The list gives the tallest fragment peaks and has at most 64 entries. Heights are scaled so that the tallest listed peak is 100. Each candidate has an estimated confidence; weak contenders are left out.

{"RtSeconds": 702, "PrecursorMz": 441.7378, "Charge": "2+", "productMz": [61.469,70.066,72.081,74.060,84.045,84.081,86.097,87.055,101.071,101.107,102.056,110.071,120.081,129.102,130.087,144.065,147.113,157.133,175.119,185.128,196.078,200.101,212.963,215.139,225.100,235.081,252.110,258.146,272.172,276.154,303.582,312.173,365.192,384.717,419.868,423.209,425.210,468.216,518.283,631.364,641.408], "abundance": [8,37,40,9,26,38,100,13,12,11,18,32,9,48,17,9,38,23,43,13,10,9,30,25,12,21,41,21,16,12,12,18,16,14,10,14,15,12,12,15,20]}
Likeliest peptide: NHILEEK
ID confidence: 0.98
Next best: none
Mods: none | Molecular formula: C38H63N11O13 | Theoretical neutral mass: 881.4607 Da | Precursor mass error: +0.4 ppm | Share of listed intensity explained: 55% | Backbone bonds with an ion: 5 of 6 | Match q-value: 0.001 | Neutral mass: 881.461 Da | Residues whose order the peaks leave open: L4-E5
Peak identities: 86.097 is immonium L/I; 129.102 is y1-18; 252.110 is b2; 84.081 is immonium K-17; 147.113 is y1; 110.071 is immonium H; 84.045 is immonium E-18; 258.146 is y2-18; 235.081 is b2-17; 102.056 is immonium E; 130.087 is y1-17; 365.192 is b3; 631.364 is y5; 384.717 is y6^2+; 87.055 is a1; 276.154 is y2; 518.283 is y4; 101.107 is immonium K

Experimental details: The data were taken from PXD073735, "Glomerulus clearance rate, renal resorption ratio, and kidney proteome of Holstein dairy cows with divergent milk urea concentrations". Species of origin: Bos taurus. Recorded for this sample: strain: German Holstein; material: kidney cortex and medulla; medium: total mixed ration, 15% crude protein. Protease: trypsin. Analysis was carried out on Q Exactive HF.